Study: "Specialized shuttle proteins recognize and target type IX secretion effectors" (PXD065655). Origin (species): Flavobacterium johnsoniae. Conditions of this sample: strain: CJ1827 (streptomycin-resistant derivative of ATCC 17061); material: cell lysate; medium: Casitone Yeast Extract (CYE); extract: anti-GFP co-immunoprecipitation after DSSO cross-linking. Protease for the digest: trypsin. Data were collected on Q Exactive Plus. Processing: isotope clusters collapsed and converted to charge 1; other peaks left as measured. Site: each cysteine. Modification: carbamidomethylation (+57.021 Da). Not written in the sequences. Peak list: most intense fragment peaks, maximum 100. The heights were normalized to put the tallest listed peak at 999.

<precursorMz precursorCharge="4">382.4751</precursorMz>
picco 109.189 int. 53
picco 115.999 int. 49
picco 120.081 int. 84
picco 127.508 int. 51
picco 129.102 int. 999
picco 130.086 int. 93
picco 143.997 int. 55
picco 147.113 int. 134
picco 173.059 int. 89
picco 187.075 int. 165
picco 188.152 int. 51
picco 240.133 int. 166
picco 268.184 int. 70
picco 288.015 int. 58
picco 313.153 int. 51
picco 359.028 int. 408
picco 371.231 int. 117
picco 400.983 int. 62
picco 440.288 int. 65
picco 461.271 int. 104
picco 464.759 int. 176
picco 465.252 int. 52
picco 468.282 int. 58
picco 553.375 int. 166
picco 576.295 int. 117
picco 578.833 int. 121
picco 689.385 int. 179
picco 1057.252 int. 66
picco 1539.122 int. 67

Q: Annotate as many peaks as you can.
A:
147.113 → y1 +K
461.271 → y4 +SNI
576.295 → y5 +D
689.385 → y6 +L
578.833 → y10^2+
371.231 → b3 +IKE
468.282 → b4 +P
129.102 → y1-H2O
130.086 → y1-NH3
464.759 → y8-H2O^2+
465.252 → y8-NH3^2+
440.288 → a4

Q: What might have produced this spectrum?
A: IKEPIEKLDSNIK, almost certain